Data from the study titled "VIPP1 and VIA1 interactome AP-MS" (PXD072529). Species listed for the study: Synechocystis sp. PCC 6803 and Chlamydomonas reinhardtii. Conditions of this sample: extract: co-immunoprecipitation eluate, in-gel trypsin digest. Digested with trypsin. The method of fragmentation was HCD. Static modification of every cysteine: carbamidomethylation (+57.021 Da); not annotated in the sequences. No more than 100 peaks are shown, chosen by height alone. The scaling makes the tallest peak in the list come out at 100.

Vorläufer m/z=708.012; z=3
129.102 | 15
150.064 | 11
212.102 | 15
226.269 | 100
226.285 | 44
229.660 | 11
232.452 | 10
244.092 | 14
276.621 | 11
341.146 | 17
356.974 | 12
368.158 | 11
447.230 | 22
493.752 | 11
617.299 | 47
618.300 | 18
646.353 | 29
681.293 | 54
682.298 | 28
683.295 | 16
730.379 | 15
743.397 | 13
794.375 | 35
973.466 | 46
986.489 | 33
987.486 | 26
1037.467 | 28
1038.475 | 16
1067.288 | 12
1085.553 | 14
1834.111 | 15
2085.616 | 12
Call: KVW(+3.99)LDPNEVNEISM(+15.99)ANSR [35%]
Observed mass: 2121.014 Da
Fragment assignments: {"447.230": "y4+", "681.293": "y6+", "341.146": "y6++", "794.375": "y7+", "1037.467": "y9+", "646.353": "b5+", "743.397": "b6+", "986.489": "b8+", "493.752": "b8++", "1085.553": "b9+", "617.299": "y6-CH4SO+", "730.379": "y7-CH4SO+", "973.466": "y9-CH4SO+", "683.295": "int(PNEVNE)", "618.300": "y6-CH4SO+ 13C", "682.298": "y6+ 13C", "987.486": "b8+ 13C", "1038.475": "y9+ 13C"}